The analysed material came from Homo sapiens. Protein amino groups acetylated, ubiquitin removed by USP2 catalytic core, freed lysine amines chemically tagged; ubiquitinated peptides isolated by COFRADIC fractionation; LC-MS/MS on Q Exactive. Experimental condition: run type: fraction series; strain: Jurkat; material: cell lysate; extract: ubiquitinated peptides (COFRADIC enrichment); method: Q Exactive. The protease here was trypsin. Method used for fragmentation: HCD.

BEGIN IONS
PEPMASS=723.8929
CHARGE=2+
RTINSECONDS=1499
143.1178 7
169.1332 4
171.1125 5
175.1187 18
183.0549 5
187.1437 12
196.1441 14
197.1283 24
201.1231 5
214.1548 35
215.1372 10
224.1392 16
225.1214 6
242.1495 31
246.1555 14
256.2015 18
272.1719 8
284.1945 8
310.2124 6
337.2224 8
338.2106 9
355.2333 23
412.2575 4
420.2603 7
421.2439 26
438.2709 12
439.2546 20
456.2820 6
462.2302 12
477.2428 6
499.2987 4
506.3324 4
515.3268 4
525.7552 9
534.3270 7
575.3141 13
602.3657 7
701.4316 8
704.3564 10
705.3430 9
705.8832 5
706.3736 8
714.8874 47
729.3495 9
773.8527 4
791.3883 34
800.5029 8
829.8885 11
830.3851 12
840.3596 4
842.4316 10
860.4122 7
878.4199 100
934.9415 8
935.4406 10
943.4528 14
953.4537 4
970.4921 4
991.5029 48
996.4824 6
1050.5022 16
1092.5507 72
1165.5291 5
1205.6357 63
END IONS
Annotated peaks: 175.1187 [y1 +R]; 246.1555 [y2 +A]; 462.2302 [y4 +SQ(deam)]; 575.3141 [y5 +L]; 704.3564 [y6 +E]; 791.3883 [y7 +S]; 878.4199 [y8 +S]; 991.5029 [y9 +L]; 1092.5507 [y10 +T]; 1205.6357 [y11 +L]; 242.1495 [b2 +QL]; 355.2333 [b3 +L]; 456.2820 [b4 +T]; 860.4122 [y8-H2O]; 224.1392 [b2-H2O]; 225.1214 [b2-NH3]; 337.2224 [b3-H2O]; 338.2106 [b3-NH3]; 438.2709 [b4-H2O]; 439.2546 [b4-NH3]; 214.1548 [a2]; 714.8874 [p-H2O++]; 187.1437 [int LT-CO]; 197.1283 [int LT-H2O]; 201.1231 [int LS]; 215.1372 [int LT]
Ranking:
1. QLLTLSSELSQ(deam)AR, probability 99%
Elemental formula: C61H107N17O23; Theoretical neutral mass: 1445.7726 Da; Precursor mass error: -0.9 ppm; Protein: Ezrin (EZR, P15311); Protein positions: 530-542; Neutral mass: 1445.771 Da; Order not shown by the fragments: Q1-L2, S10-Q11